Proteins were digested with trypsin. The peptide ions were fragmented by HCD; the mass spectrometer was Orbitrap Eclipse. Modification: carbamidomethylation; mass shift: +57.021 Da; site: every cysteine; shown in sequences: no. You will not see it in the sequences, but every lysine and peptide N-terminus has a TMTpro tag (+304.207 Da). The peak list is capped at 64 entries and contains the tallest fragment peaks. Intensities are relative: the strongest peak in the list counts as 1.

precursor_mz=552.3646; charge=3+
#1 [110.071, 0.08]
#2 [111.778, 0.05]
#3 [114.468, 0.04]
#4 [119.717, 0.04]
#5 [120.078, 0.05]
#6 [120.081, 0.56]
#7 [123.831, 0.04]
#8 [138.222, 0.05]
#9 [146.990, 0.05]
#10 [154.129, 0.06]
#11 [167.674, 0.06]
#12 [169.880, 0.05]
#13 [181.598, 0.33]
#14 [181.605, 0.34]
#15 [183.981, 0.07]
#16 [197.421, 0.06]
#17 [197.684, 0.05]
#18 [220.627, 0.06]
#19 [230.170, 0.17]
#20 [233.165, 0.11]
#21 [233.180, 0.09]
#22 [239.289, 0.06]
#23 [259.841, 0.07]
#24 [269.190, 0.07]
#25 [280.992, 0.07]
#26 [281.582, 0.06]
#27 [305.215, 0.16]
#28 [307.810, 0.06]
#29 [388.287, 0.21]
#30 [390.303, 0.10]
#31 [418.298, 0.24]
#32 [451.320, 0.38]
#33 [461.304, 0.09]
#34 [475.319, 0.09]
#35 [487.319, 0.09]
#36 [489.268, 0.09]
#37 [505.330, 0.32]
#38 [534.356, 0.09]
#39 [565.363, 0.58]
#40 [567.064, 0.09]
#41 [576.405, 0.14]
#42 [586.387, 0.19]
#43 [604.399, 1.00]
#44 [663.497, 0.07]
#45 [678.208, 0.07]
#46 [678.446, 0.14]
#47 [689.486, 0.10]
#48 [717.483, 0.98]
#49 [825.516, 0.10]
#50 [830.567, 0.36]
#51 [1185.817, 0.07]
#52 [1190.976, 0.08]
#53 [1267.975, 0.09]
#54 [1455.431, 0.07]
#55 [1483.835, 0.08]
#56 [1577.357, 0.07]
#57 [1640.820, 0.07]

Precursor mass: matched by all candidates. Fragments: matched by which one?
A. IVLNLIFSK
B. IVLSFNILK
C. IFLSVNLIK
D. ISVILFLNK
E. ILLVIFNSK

Choice D (ISVILFLNK).

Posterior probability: 99%
Assigned peaks: 120.081 -> imm. F, 305.215 -> tag ion, 390.303 -> a(1), 418.298 -> b(1), 451.320 -> y(1), 487.319 -> b(2)-H2O, 505.330 -> b(2), 565.363 -> y(2), 576.405 -> a(3), 586.387 -> b(3)-H2O, 604.399 -> b(3), 678.446 -> y(3), 689.486 -> a(4), 717.483 -> b(4), 825.516 -> y(4), 830.567 -> b(5)